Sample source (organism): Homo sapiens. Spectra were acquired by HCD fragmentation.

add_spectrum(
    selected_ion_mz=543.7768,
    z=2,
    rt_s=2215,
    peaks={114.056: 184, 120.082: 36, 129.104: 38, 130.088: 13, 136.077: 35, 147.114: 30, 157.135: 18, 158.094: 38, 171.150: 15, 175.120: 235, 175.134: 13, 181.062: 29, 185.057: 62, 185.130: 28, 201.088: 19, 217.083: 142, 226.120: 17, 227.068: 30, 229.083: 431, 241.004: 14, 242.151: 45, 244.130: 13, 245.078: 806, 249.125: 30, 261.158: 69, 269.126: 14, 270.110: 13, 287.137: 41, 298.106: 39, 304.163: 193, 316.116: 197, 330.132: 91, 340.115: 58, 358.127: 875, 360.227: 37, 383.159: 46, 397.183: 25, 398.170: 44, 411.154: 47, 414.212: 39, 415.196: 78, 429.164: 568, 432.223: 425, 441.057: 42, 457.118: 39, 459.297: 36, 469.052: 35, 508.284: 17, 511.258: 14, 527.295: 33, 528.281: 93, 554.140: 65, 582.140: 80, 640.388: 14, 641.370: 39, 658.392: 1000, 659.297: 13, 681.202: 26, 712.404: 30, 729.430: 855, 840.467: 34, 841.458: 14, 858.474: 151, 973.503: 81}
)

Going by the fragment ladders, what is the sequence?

With a charge of 2+, the precursor at m/z 543.7768 amounts to 1085.539 Da as a neutral molecule.

The y series goes from the C-terminus, and its starting value is water plus a proton (19.018):
y1 175.120: +156.102 = R
y2 304.163: +129.043 = E
y3 432.223: +128.060 = Q
y5 658.392: +226.169 = tentatively L/I + L/I
y6 729.430: +71.038 = A
y7 858.474: +129.044 = E
y8 973.503: +115.029 = D
From the last y ion to the whole peptide (MH+): 113.04 = A with the terminal +42.01

Starting from a proton (1.007), the b series reads from the N-terminus:
b1 114.056: +113.049 = A with the terminal +42.01
b2 229.083: +115.027 = D
b3 358.127: +129.044 = E
b4 429.164: +71.037 = A

Combined: [Acetyl]-ADEA{226.169}QER. These steps give only the mass of each gap.

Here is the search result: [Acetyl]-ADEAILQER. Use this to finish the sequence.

226.169: IL, 226.168 by calculation
Calculated mass 1085.535 Da; observed 1085.539 Da.

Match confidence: confident, 99%
Identified fragments:
ion	m/z
b1	114.056
internal AI-CO	157.135
y1-NH3	158.094
y1	175.120
internal AI	185.130
a2	201.088
internal DE-CO	217.083
internal DE-H2O	227.068
b2	229.083
internal LQ	242.151
internal DE	245.078
y2-NH3	287.137
internal DEA-H2O	298.106
y2	304.163
internal DEA	316.116
a3	330.132
b3-H2O	340.115
b3	358.127
b4-H2O	411.154
y3-H2O	414.212
y3-NH3	415.196
b4	429.164
y3	432.223
y4-H2O	527.295
y4-NH3	528.281
y5-H2O	640.388
y5-NH3	641.370
y5	658.392
y6-NH3	712.404
y6	729.430
y7-H2O	840.467
y7	858.474
y8	973.503